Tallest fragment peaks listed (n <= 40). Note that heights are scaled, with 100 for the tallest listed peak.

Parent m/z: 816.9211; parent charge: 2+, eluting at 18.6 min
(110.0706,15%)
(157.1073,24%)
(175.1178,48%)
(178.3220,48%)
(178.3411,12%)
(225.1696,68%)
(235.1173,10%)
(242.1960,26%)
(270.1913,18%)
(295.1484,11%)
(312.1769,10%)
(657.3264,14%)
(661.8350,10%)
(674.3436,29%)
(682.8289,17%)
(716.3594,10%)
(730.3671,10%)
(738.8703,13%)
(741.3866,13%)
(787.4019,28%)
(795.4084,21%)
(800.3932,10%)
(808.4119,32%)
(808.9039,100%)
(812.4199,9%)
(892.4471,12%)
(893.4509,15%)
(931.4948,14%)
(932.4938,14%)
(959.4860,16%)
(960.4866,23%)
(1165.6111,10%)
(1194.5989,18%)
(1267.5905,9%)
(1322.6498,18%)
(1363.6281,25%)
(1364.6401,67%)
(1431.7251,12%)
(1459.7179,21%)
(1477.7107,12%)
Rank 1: RIPGSTEAFPHQHR
How sure: 0.99
Modifications: none
Theoretical neutral mass: 1631.8281 Da
Precursor mass error: -0.3 ppm
Explained intensity: 41%
Bonds covered: 7 of 13
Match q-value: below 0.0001
Protein: Paired amphipathic helix protein Sin3a (SIN3A, Q96ST3)
Species: Homo sapiens
Precursor neutral mass: 1631.828 Da
Marked peaks:
(110.0706,15%) <imm H>
(157.1073,24%) <y1-H2O>
(175.1178,48%) <y1>
(178.3220,48%) <none>
(178.3411,12%) <none>
(225.1696,68%) <none>
(235.1173,10%) <none>
(242.1960,26%) <a2>
(270.1913,18%) <b2>
(295.1484,11%) <y2-NH3>
(312.1769,10%) <y2>
(657.3264,14%) <y5-NH3>
(661.8350,10%) <none>
(674.3436,29%) <y5>
(682.8289,17%) <none>
(716.3594,10%) <none>
(730.3671,10%) <none>
(738.8703,13%) <y13++>
(741.3866,13%) <b7>
(787.4019,28%) <none>
(795.4084,21%) <none>
(800.3932,10%) <none>
(808.4119,32%) <precursor-NH3++>
(808.9039,100%) <none>
(812.4199,9%) <b8>
(892.4471,12%) <y7>
(893.4509,15%) <none>
(931.4948,14%) <a9>
(932.4938,14%) <a9 M+1>
(959.4860,16%) <b9>
(960.4866,23%) <none>
(1165.6111,10%) <none>
(1194.5989,18%) <none>
(1267.5905,9%) <none>
(1322.6498,18%) <none>
(1363.6281,25%) <y12>
(1364.6401,67%) <none>
(1431.7251,12%) <none>
(1459.7179,21%) <y13-NH3>
(1477.7107,12%) <none>

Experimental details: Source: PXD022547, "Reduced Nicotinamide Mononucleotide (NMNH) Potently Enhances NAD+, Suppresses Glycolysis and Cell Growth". This sample is of Homo sapiens origin. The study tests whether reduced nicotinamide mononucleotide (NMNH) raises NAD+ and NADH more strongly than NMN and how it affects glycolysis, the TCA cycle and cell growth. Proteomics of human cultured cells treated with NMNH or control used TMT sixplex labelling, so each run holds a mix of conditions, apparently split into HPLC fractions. The digesting enzyme was trypsin. The instrument was Orbitrap Fusion Lumos, and the fragmentation method was HCD.